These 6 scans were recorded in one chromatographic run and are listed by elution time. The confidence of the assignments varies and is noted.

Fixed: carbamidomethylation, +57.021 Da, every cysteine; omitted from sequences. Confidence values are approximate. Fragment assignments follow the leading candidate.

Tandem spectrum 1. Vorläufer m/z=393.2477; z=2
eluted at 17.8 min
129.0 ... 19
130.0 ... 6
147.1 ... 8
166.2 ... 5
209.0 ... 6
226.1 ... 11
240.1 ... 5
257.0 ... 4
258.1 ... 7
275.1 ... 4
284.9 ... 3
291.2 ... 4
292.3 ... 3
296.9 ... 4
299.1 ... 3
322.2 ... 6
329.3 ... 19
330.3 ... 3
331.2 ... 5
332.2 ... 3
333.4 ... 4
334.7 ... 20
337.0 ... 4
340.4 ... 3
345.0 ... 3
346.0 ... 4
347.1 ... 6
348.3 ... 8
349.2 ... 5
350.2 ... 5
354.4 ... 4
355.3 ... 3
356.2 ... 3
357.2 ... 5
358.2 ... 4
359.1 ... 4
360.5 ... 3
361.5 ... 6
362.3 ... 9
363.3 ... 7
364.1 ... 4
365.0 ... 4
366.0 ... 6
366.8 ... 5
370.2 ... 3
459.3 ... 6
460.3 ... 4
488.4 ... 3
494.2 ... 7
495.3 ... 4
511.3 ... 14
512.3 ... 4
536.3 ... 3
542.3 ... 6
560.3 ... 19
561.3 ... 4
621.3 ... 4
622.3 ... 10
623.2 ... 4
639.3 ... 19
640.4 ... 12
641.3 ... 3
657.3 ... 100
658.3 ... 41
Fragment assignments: 147.1: y1 +K; 275.1: y2 +Q; 459.3: y4 +AI; 560.3: y5 +T; 657.3: y6 +P; 329.3: y6(2+); 226.1: b2 +KP; 511.3: b5 +TAI; 639.3: b6 +Q; 129.0: y1-H2O; 258.1: y2-NH3; 542.3: y5-H2O; 209.0: b2-NH3; 494.2: b5-NH3; 621.3: b6-H2O; 622.3: b6-NH3; 299.1: a3; 512.3: b5 isotope; 561.3: y5 isotope; 623.2: b6-NH3 isotope; 658.3: y6 isotope
Possible peptides:
#1 KPTAIQK: leaning

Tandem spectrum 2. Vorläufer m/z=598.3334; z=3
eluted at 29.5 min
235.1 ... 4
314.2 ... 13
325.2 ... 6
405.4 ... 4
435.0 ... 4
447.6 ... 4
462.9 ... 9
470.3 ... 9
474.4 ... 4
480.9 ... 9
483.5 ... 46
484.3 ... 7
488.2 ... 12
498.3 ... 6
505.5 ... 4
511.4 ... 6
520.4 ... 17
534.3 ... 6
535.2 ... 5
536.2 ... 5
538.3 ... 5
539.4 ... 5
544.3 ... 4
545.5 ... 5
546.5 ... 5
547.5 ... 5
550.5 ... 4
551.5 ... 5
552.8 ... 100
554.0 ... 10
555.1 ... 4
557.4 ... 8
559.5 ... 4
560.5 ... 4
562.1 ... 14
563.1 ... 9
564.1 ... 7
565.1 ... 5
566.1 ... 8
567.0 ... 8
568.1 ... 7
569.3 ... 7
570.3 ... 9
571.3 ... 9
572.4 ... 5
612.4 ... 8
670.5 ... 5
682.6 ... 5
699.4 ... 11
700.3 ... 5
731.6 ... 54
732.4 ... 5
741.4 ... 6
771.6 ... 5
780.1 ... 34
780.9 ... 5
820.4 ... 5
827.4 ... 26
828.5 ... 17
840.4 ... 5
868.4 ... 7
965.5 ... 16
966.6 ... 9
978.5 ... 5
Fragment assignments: none
Possible peptides: no peptide assigned

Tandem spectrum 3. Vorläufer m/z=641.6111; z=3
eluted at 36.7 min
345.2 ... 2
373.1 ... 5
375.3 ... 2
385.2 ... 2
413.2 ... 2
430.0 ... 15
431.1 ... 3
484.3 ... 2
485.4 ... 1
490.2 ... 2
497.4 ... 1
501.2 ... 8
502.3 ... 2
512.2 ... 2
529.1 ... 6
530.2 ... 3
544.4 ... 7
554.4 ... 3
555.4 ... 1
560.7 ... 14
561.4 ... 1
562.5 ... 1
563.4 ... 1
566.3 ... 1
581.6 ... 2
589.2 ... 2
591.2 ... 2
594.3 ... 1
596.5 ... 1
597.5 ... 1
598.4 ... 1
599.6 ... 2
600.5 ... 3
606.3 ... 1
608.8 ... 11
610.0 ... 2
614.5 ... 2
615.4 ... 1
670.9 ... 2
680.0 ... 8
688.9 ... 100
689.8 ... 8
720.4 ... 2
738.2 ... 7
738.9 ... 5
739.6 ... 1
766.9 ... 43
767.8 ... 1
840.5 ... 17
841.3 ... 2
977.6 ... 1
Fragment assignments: 490.2: y4; 544.4: y9(2+); 608.8: y10(2+) +E; 688.9: y11(2+) +C; 738.2: y12(2+) +V; 766.9: y13(2+) +G; 840.5: y14(2+) +F; 560.7: y14(3+); 680.0: y11-H2O(2+); 373.1: b3-H2O; 430.0: b4-H2O
Possible peptides:
#1 ENFGVCETEHETDTVR: confident
Protein's organism: Trypanosoma cruzi

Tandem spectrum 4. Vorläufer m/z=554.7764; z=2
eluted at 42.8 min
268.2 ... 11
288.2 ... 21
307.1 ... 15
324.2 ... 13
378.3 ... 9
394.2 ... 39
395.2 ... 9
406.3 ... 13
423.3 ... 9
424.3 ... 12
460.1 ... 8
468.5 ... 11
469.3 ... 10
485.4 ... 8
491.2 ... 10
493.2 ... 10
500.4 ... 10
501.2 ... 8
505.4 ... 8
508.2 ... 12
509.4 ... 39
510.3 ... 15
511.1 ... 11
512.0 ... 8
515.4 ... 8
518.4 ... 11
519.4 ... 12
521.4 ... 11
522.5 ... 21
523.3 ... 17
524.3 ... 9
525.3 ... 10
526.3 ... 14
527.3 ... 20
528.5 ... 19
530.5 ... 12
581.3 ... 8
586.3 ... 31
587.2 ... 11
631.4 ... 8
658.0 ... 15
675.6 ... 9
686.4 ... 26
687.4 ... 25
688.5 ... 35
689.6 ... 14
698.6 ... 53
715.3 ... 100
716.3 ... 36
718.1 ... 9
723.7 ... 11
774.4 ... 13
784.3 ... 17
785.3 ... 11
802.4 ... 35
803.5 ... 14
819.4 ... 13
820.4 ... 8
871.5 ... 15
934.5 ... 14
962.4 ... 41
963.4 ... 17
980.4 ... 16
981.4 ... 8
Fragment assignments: none
Possible peptides: not identified

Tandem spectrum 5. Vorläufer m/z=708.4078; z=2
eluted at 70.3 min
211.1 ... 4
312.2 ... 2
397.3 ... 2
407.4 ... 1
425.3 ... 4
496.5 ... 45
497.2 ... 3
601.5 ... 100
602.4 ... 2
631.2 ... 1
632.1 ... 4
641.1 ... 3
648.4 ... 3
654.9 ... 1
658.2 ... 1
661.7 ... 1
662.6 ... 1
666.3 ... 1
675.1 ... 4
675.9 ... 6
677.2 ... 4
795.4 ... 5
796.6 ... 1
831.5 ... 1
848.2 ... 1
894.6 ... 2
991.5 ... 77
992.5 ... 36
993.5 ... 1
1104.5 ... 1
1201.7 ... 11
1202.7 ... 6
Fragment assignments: 648.4: y5; 795.4: y6 +F; 991.5: y8 +PV; 496.5: y8(2+); 1201.7: y10 +PI; 601.5: y10(2+); 312.2: b3 +TLP; 425.3: b4 +I; 796.6: y6 isotope; 992.5: y8 isotope; 1202.7: y10 isotope
Possible peptides:
#1 TLPIPVFCSILR: confident
Protein's organism: Trypanosoma cruzi

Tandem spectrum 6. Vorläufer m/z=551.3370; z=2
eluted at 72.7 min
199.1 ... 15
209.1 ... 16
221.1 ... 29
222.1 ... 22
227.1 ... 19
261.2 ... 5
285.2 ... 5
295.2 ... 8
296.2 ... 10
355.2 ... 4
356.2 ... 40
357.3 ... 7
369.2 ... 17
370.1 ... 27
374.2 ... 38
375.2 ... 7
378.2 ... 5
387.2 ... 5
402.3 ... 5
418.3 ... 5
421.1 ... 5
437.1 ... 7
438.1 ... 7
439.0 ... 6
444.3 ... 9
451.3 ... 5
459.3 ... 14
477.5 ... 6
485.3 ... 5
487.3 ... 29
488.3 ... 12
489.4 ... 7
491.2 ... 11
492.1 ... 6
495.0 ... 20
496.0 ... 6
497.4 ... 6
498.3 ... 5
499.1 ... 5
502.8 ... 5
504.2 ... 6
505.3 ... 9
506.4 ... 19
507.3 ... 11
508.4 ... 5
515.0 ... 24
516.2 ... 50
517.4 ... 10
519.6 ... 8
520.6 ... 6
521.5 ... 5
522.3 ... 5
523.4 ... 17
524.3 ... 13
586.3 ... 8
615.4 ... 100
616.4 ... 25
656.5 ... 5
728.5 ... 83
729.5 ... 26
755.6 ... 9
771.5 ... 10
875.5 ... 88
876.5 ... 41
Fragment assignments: none
Possible peptides: unidentified

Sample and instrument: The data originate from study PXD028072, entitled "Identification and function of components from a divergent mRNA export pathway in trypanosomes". Sample source (organism): Trypanosoma cruzi Dm28c. Sample conditions: strain: Dm28c; treatment: pull-down bait TcSub2. Proteins were subjected to digestion with trypsin. The peptides were measured on LTQ Orbitrap XL ETD. MS2 resolution: low (0.5 m/z tolerance).